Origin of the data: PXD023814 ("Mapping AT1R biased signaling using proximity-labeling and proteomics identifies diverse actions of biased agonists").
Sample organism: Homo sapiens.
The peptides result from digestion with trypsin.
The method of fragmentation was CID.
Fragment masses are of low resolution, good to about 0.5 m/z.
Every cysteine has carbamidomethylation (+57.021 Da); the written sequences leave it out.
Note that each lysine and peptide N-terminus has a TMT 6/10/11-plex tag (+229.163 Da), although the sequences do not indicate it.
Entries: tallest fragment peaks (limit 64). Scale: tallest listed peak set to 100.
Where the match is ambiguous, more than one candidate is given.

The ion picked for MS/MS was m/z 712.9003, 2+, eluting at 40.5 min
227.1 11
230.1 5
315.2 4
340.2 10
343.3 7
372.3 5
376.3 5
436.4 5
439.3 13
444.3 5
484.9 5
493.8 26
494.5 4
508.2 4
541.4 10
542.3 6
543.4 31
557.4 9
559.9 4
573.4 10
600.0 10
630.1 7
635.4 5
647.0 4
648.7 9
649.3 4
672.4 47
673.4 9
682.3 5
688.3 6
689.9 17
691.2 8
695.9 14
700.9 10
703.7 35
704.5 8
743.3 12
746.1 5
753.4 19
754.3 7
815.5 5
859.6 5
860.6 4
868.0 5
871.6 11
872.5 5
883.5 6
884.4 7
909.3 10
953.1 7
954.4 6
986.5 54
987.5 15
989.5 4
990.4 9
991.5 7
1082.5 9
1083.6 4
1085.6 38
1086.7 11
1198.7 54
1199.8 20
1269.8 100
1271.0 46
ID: ITLDAQDVLAH
Estimated probability: 0.99
Next best: nothing close
Mods: only the fixed ones
Matched intensity: 65%
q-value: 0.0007
Protein match: Afadin (AFDN, P55196)
Neutral mass: 1423.786 Da
Residues whose order the peaks leave open: none
Annotated peaks:
227.1 y2
315.2 a1
340.2 y3
343.3 b1
439.3 y4
444.3 b2
557.4 b3
672.4 b4
673.4 b4 iso1
682.3 y6
703.7 prec-H2O 2+
743.3 b5
753.4 y7
754.3 y7 iso1
871.6 b6
872.5 b6 iso1
986.5 b7
987.5 b7 iso1
1082.5 y10
1083.6 y10 iso1
1085.6 b8
1086.7 b8 iso1
1198.7 b9
1199.8 b9 iso1
1269.8 b10
1271.0 b10 iso1